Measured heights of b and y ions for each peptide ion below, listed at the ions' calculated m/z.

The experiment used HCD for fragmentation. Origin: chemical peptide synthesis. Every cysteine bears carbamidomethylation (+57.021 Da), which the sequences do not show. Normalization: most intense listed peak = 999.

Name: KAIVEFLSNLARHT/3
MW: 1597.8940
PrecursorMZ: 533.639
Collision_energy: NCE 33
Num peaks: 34
120.066 100 y1
200.139 140 b2
242.635 20 y4++
257.124 140 y2
299.177 90 y5++
313.223 140 b3
356.198 130 y6++
399.714 240 y7++
401.247 30 b7++
412.292 130 b4
413.226 210 y3
444.763 30 b8++
456.257 90 y8++
484.263 759 y4
529.791 150 y9++
541.334 350 b5
558.327 10 b10++
594.312 210 y10++
597.347 360 y5
643.846 290 y11++
671.896 110 b12++
688.403 729 b6
700.388 260 y12++
711.390 470 y6
735.907 300 y13++
740.425 20 b13++
798.422 999 y7
801.487 180 b7
888.519 80 b8
911.506 220 y8
1002.562 100 b9
1058.574 140 y9
1187.617 110 y10
1286.685 30 y11

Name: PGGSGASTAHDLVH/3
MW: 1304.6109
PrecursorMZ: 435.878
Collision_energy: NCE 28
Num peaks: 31
155.081 140 b2
156.077 999 y1
212.103 50 b3
255.145 60 y2
299.135 60 b4
310.661 180 y5++
346.180 70 y6++
356.156 20 b5
368.229 40 y3
396.704 40 y7++
412.188 30 b10++
427.194 60 b6
440.220 100 y8++
469.702 330 b11++
475.738 40 y9++
483.256 130 y4
504.249 130 y10++
514.226 30 b7
526.244 160 b12++
547.765 110 y11++
575.778 30 b13++
576.276 160 y12++
604.786 450 y13++
615.273 20 b8
620.315 150 y5
686.310 20 b9
691.352 80 y6
792.400 60 y7
879.432 80 y8
950.469 20 y9
1007.490 20 y10

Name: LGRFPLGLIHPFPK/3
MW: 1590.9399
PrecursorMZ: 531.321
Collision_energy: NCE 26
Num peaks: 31
147.113 260 y1
171.113 130 b2
244.166 480 y2
286.171 260 b5++
313.176 370 y5++
327.214 40 b3
342.713 110 b6++
369.719 200 y6++
371.224 120 b7++
391.234 120 y3
426.261 100 y7++
427.766 460 b8++
454.771 130 y8++
474.282 140 b4
484.308 200 b9++
488.287 859 y4
552.837 829 b10++
571.335 60 b5
601.364 40 b11++
625.346 539 y5
633.374 50 y11++
674.898 999 b12++
684.419 150 b6
723.424 90 b13++
738.430 320 y6
739.935 100 y13++
741.441 310 b7
851.514 60 y7
854.525 509 b8
908.535 270 y8
967.609 470 b9

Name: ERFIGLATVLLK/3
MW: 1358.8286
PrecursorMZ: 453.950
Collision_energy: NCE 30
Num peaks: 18
147.113 170 y1
187.144 70 y3++
260.197 250 y2
286.151 80 b2
287.202 30 y5++
322.721 10 y6++
373.281 260 y3
433.219 190 b3
472.349 250 y4
546.303 90 b4
573.397 450 y5
603.325 999 b5
644.434 509 y6
716.409 420 b6
757.518 50 y7
787.446 90 b7
814.540 80 y8
888.494 10 b8

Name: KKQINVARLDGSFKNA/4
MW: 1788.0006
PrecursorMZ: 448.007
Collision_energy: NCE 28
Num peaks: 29
129.102 999 b2++
204.098 278 y2
240.134 37 y4++
249.674 19 b4++
257.197 37 b2
283.650 19 y5++
306.695 37 b5++
332.193 111 y3
356.229 19 b6++
385.256 55 b3
389.572 74 b10+++
393.216 37 y11+++
431.230 37 y12+++
437.589 19 b12+++
479.261 92 y4
498.340 74 b4
504.267 92 y9++
529.311 37 b14+++
539.786 684 y10++
554.309 166 y15+++
566.293 19 y5
567.325 37 b15+++
583.854 19 b10++
589.320 389 y11++
612.383 74 b5
623.315 74 y6
646.341 148 y12++
655.881 148 b12++
729.415 185 b13++

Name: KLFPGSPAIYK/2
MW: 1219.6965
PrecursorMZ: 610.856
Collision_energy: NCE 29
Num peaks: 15
147.113 260 y1
242.186 130 b2
310.176 290 y2
389.255 300 b3
416.732 150 y8++
423.260 40 y3
490.266 150 y9++
591.350 150 y5
630.361 30 b6
798.451 120 b8
832.456 999 y8
911.535 280 b9
979.525 539 y9
1074.598 100 b10
1092.609 220 y10

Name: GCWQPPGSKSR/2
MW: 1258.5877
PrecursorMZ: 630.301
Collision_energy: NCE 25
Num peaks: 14
175.119 10 y1
218.059 150 b2
364.706 110 y7++
404.139 140 b3
428.735 10 y8++
521.775 90 y9++
532.197 120 b4
534.299 10 y5
601.790 20 y10++
629.250 20 b5
631.352 90 y6
728.405 999 y7
856.464 100 y8
1042.543 40 y9

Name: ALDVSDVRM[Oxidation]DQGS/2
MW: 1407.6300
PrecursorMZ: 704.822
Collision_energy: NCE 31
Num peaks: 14
185.128 370 b2
291.130 40 y3
300.155 999 b3
399.224 100 b4
486.256 50 b5
601.283 50 b6
709.293 150 y6
808.362 250 y7
856.452 40 b8
923.389 190 y8
1010.421 589 y9
1109.489 150 y10
1118.515 50 b10
1224.516 320 y11

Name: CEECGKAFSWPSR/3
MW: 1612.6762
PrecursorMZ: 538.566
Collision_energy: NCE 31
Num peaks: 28
175.119 156 y1
180.106 108 y3++
262.151 72 y2
273.145 24 y4++
290.081 325 b2
359.204 999 y3
382.639 36 b6++
418.157 84 b7++
419.123 144 b3
489.761 48 y8++
491.691 24 b8++
518.272 120 y9++
535.208 12 b9++
545.283 325 y4
579.154 36 b4
598.287 325 y10++
632.315 590 y5
636.175 36 b5
662.809 481 y11++
727.330 205 y12++
764.270 36 b6
779.383 313 y6
835.307 60 b7
850.421 313 y7
978.516 24 y8
982.376 24 b8
1035.537 36 y9
1069.408 48 b9

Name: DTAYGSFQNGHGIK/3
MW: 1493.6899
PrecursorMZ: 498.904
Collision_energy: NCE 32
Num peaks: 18
147.113 509 y1
217.082 735 b2
260.197 94 y2
288.119 170 b3
317.218 490 y3
377.204 75 y7++
450.738 339 y8++
454.277 226 y4
494.254 415 y9++
511.299 396 y5
522.765 867 y10++
604.296 584 y11++
625.342 999 y6
639.815 189 y12++
753.400 622 y7
900.469 490 y8
987.501 302 y9
1044.522 905 y10

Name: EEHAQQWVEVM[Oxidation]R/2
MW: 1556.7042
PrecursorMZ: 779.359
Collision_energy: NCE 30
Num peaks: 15
175.119 122 y1
322.154 133 y2
396.151 999 b3
467.188 703 b4
550.265 204 y4
595.247 449 b5
649.334 367 y5
650.317 968 y10++
723.306 224 b6
835.413 459 y6
909.385 122 b7
963.472 581 y7
1008.453 153 b8
1091.530 662 y8
1162.567 662 y9